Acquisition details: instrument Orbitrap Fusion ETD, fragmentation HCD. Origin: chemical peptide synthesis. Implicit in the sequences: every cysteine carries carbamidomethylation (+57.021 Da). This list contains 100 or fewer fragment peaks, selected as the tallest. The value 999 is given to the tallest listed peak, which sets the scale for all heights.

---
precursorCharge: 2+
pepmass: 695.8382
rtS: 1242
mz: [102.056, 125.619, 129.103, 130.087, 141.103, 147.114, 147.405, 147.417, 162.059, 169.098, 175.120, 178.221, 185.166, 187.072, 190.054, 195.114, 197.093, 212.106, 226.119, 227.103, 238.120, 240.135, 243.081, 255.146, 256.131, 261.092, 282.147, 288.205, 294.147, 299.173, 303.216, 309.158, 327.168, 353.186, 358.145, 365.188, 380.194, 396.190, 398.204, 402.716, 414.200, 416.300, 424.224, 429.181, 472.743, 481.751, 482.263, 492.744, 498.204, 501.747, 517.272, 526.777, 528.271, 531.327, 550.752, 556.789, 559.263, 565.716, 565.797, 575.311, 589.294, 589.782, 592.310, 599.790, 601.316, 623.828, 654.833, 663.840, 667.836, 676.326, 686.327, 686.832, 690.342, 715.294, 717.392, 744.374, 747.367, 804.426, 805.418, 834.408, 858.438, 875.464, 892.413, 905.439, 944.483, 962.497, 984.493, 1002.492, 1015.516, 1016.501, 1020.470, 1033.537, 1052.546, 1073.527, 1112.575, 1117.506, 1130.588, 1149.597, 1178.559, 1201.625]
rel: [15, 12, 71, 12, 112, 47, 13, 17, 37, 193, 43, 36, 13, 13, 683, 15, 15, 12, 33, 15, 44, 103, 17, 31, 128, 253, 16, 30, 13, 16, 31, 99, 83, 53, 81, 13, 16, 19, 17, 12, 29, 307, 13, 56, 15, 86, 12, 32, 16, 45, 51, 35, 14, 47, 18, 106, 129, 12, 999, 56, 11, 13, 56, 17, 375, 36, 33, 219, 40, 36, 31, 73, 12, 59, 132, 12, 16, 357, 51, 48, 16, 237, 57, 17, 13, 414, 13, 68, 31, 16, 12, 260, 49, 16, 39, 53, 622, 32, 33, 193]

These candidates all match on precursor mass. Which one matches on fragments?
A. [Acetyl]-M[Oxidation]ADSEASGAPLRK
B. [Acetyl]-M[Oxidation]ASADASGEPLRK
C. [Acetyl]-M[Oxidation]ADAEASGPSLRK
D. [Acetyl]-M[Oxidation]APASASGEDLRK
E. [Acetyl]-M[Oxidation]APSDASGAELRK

[Acetyl]-M[Oxidation]APASASGEDLRK, listed as D. Matched b and y ion counts: 10 for A, 9 for B, 12 for C, 20 for D and 12 for E.

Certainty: 99%
Matched peaks: 565.797 is y11++; 190.054 is b1; 1130.588 is y11; 962.497 is y9; 601.316 is y12++; 804.426 is y7; 416.300 is y3; 1033.537 is y10; 261.092 is b2; 875.464 is y8; 663.840 is precursor-CH4SO++; 169.098 is int(AP); 1201.625 is y12; 717.392 is y6; 256.131 is int(PAS); 141.103 is int(AP-CO); 556.789 is y11-H2O++; 240.135 is int(APA); 481.751 is y9++; 327.168 is int(APAS); 358.145 is b3; 686.832 is precursor-H2O++; 129.103 is y1-H2O; 592.310 is y12-H2O++; 429.181 is b4; 517.272 is y10++; 805.418 is y7 isotope; 147.114 is y1; 531.327 is y4; 238.120 is int(PAS-H2O); 1112.575 is y11-H2O; 162.059 is a1; 1015.516 is y10-H2O; 303.216 is y2; 414.200 is int(PASAS); 243.081 is b2-H2O; 858.438 is y8-NH3; 498.204 is b5-H2O; 1016.501 is y10-NH3; 102.056 is E immonium; 197.093 is b2-CH4SO; 472.743 is y9-H2O++; 187.072 is int(GE); 365.188 is b4-CH4SO; 944.483 is y9-H2O; 294.147 is b3-CH4SO; 402.716 is y7++; 130.087 is y1-NH3